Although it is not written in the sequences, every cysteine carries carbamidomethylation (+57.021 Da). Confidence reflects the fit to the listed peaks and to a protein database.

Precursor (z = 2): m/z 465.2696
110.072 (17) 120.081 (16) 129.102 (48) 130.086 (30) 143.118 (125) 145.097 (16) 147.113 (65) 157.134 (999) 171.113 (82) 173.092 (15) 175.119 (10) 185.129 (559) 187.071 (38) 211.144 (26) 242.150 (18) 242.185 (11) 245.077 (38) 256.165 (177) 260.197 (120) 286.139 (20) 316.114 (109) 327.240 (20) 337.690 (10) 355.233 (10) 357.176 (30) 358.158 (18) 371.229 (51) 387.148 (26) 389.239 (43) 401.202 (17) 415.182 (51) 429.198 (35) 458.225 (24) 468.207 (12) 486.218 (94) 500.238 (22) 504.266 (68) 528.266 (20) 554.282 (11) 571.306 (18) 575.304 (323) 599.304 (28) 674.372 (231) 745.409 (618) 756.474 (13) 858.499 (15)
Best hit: ALAVADEIK (confident, 99%)
PTMs: none
Backbone bonds with an ion: 8 of 8
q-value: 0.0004
Measured neutral mass: 928.525 Da
Fragment ions: 147.113 y_1 +K, 260.197 y_2 +I, 389.239 y_3 +E, 504.266 y_4 +D, 575.304 y_5 +A, 674.372 y_6 +V, 337.690 y_6^2, 745.409 y_7 +A, 858.499 y_8 +L, 185.129 b_2 +AL, 256.165 b_3 +A, 355.233 b_4 +V, 129.102 y_1-18, 130.086 y_1-17, 242.185 y_2-18, 371.229 y_3-18, 157.134 a_2, 327.240 a_4, 143.118 internal-AV-28, 171.113 internal-AV, 187.071 internal-AD, 242.150 internal-AVA, 245.077 internal-DE, 286.139 internal-VAD, 316.114 internal-ADE, 357.176 internal-AVAD, 358.158 internal-DEI, 415.182 internal-VADE, 429.198 internal-ADEI

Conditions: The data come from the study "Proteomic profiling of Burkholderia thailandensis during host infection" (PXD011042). The study covers Homo sapiens and Burkholderia thailandensis. Experimental condition: extract: total lysate (input); fraction: gel band 10. The digestion used trypsin. MS used: Q Exactive.